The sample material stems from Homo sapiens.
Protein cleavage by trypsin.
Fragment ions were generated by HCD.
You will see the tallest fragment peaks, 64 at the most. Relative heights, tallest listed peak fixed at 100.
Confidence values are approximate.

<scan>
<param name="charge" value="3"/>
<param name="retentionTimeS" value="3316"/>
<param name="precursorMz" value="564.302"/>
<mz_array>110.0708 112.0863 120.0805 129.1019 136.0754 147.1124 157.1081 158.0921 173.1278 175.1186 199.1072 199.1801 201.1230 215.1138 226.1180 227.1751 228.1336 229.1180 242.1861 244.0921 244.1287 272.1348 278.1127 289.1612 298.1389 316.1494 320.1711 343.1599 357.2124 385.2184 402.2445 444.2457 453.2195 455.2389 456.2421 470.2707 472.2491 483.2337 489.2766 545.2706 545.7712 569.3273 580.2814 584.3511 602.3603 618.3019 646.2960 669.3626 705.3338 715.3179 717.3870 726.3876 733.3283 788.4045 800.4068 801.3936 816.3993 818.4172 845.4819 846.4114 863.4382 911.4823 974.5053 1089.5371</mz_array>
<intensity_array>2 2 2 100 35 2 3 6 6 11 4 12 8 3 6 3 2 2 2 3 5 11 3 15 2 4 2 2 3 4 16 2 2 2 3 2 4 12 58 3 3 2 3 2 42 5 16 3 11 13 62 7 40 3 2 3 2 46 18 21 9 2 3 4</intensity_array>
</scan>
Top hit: RYYYSIKDISIGGR
Confidence: confident, 99%
Lower-ranked matches: none found
Modified residues: none; Intensity explained: 74%; Backbone bonds with an ion: 11 of 13; Taxon: Homo sapiens; Order taken from the database: R1-Y2
Peak annotations:
- immonium R-NH3, 112.0863
- immonium Y, 136.0754
- y1-H2O, 157.1081
- y1-NH3, 158.0921
- int(SI-CO), 173.1278
- y1, 175.1186
- int(SI), 201.1230
- y2-NH3, 215.1138
- int(IGG), 228.1336
- int(DI), 229.1180
- int(IK), 242.1861
- int(KD), 244.1287
- y3-NH3, 272.1348
- y3, 289.1612
- int(DIS-H2O), 298.1389
- int(DIS), 316.1494
- b2, 320.1711
- int(IKD), 357.2124
- y4-NH3, 385.2184
- y4, 402.2445
- int(SIKD), 444.2457
- a3, 455.2389
- y5-NH3, 472.2491
- b3, 483.2337
- y5, 489.2766
- b8++, 545.2706
- b8++ isotope, 545.7712
- y6-H2O, 584.3511
- y6, 602.3603
- a4, 618.3019
- b4, 646.2960
- a5, 705.3338
- b5-H2O, 715.3179
- y7, 717.3870
- b5, 733.3283
- a6, 818.4172
- y8, 845.4819
- b6, 846.4114
- b7, 974.5053
- b8, 1089.5371